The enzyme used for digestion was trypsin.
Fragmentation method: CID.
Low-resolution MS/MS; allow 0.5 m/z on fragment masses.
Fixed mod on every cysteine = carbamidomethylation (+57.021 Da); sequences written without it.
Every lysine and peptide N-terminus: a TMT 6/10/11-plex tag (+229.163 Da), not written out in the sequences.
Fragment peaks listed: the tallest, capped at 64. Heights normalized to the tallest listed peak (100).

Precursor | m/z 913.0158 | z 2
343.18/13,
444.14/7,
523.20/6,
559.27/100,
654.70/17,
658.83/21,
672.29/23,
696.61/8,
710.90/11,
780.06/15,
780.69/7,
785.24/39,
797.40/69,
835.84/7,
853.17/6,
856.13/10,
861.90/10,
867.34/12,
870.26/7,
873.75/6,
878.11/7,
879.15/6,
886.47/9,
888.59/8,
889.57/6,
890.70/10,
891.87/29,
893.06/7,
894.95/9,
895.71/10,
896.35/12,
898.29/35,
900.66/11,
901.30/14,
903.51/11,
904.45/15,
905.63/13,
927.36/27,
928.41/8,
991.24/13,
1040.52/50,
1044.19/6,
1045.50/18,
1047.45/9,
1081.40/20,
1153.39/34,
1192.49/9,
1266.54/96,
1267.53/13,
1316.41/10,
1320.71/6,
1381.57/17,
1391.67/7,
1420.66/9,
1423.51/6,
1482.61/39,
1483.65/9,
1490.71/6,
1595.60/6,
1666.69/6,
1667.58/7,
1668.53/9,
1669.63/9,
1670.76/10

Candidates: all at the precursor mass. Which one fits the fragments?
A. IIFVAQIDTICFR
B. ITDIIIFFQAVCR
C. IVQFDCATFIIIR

Option: B; peptide: ITDIIIFFQAVCR. Looking at matched b and y ions, we get 4 for A, 18 for B and 2 for C.

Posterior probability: 0.99
Assignments: 343.18 is b(1), 444.14 is b(2), 559.27 is b(3), 672.29 is b(4), 780.06 is y(6), 785.24 is b(5), 898.29 is b(6), 927.36 is y(7), 928.41 is y(7)+i, 1040.52 is y(8), 1045.50 is b(7), 1153.39 is y(9), 1192.49 is b(8), 1266.54 is y(10), 1267.53 is y(10)+i, 1320.71 is b(9), 1381.57 is y(11), 1391.67 is b(10), 1482.61 is y(12), 1483.65 is y(12)+i, 1490.71 is b(11)